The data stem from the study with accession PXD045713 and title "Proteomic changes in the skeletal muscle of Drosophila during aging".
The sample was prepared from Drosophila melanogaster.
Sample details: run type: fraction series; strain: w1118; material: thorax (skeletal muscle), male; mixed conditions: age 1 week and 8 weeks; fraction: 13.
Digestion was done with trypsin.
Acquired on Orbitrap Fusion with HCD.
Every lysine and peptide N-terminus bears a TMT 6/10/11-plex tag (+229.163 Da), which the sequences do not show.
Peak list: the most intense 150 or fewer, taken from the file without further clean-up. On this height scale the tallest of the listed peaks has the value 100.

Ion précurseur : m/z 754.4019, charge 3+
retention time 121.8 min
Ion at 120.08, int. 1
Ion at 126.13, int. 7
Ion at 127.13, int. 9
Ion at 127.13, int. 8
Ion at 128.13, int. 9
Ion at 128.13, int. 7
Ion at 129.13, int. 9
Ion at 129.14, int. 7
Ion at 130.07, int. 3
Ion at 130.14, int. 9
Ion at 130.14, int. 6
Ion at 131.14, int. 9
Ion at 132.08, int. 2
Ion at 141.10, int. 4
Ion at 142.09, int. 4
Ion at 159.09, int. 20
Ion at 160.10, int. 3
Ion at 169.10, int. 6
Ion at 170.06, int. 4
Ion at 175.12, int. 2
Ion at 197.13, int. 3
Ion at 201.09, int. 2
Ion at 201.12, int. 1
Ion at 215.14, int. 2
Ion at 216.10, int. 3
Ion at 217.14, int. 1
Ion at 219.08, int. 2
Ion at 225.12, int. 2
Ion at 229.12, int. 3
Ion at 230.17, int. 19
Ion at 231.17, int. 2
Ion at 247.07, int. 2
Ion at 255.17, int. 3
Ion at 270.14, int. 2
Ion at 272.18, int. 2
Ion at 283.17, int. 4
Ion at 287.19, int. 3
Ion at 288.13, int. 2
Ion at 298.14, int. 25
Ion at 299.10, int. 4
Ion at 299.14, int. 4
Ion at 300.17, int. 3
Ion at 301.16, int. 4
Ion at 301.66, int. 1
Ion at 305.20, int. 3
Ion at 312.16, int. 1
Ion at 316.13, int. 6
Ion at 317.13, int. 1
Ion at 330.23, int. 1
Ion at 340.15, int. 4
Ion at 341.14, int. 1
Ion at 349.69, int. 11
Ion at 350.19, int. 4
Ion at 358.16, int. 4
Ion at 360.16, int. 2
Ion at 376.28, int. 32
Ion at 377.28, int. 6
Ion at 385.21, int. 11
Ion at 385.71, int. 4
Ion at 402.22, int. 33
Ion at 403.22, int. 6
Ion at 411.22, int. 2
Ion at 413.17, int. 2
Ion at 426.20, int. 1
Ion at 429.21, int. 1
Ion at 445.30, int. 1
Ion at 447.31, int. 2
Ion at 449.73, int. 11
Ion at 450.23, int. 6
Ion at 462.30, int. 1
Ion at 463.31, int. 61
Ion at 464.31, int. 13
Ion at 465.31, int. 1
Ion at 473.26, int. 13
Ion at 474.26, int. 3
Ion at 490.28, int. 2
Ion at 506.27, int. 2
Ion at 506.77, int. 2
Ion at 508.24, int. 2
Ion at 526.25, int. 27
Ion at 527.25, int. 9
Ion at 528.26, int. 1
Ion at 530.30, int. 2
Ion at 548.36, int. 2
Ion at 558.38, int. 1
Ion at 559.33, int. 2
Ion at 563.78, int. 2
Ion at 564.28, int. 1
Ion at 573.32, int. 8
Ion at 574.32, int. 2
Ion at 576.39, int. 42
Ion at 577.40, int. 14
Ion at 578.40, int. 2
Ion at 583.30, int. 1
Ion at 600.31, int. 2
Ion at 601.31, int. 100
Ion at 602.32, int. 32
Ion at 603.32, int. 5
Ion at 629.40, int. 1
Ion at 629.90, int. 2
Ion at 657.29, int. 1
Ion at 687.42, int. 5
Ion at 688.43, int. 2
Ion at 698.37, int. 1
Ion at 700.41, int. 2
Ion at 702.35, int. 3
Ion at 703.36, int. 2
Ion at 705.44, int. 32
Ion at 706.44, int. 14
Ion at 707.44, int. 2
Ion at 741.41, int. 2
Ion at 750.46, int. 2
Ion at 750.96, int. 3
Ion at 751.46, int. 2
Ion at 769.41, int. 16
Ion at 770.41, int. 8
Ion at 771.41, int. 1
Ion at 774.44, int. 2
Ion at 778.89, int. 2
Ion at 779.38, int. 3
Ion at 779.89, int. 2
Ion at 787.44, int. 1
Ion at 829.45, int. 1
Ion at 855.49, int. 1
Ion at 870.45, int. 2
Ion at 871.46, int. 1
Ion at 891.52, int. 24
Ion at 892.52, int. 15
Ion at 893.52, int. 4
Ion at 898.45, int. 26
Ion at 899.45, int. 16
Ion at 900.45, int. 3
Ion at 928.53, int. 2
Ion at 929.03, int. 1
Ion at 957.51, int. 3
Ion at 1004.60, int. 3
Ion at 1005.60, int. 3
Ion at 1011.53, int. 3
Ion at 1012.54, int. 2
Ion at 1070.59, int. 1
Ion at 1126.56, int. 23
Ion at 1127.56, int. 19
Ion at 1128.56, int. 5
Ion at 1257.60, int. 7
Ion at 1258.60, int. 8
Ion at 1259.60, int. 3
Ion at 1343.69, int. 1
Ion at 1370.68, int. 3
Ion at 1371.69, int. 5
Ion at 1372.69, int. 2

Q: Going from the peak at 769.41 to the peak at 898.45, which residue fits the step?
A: The two peaks differ by 129.04; this matches glutamate (E), residue mass 129.04.

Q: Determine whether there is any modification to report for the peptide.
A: Nope.

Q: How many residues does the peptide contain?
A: The peptide is 16 residues long.

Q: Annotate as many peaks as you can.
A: 376.28 is y1; 463.31 is y2; 576.39 is y3; 705.44 is y4; 891.52 is y5; 1004.60 is y6; 287.19 is b1; 402.22 is b2; 473.26 is b3; 601.31 is b4; 698.37 is b5; 769.41 is b6; 898.45 is b7; 1011.53 is b8; 1126.56 is b9; 1257.60 is b10; 1370.68 is b11; 445.30 is y2-H2O; 558.38 is y3-H2O; 687.42 is y4-H2O; 583.30 is b4-H2O; 573.32 is a4; 741.41 is a6; 870.45 is a7; 141.10 is internal PA-CO; 169.10 is internal PA; 201.09 is internal AE; 201.12 is internal IS; 219.08 is internal DM-CO; 229.12 is internal ID; 247.07 is internal DM; 272.18 is internal LW-CO; 288.13 is internal WE-CO; 298.14 is internal PAE; 300.17 is internal LW; 316.13 is internal WE; 340.15 is internal EID-H2O; 358.16 is internal EID; 360.16 is internal IDM; 411.22 is internal PAEI; 426.20 is internal QPAE; 429.21 is internal LWE; 526.25 is internal PAEID; 657.29 is internal PAEIDM; 159.09 is imm W; 230.17 is cleaved tag; 126.13 is reporter; 127.13 is reporter; 127.13 is reporter; 128.13 is reporter; 128.13 is reporter; 129.13 is reporter; 129.14 is reporter; 130.14 is reporter; 130.14 is reporter; 131.14 is reporter; 160.10 is imm W isotope; 231.17 is cleaved tag isotope; 299.14 is internal PAE isotope; 317.13 is internal WE isotope; 377.28 is y1 isotope; 403.22 is b2 isotope; 464.31 is y2 isotope; 465.31 is y2 2nd isotope; 474.26 is b3 isotope; 527.25 is internal PAEID isotope; 528.26 is internal PAEID 2nd isotope; 574.32 is a4 isotope; 577.40 is y3 isotope; 578.40 is y3 2nd isotope; 602.32 is b4 isotope; 603.32 is b4 2nd isotope; 688.43 is y4-H2O isotope; 706.44 is y4 isotope; 707.44 is y4 2nd isotope; 770.41 is b6 isotope; 771.41 is b6 2nd isotope; 871.46 is a7 isotope; 892.52 is y5 isotope; 893.52 is y5 2nd isotope; 899.45 is b7 isotope; 900.45 is b7 2nd isotope; 1005.60 is y6 isotope; 1012.54 is b8 isotope; 1127.56 is b9 isotope; 1128.56 is b9 2nd isotope; 1258.60 is b10 isotope; 1259.60 is b10 2nd isotope; 1371.69 is b11 isotope; 1372.69 is b11 2nd isotope

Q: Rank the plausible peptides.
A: GDAQPAEIDMLWEISK
Probability correct: 99%
Not ruled out: none in contention

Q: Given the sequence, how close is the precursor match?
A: From the calculated m/z, 754.4011, an error of +1.0 ppm follows.

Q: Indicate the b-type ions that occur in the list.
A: b1, b2, b3, b4, b5, b6, b7, b8, b9, b10 and b11.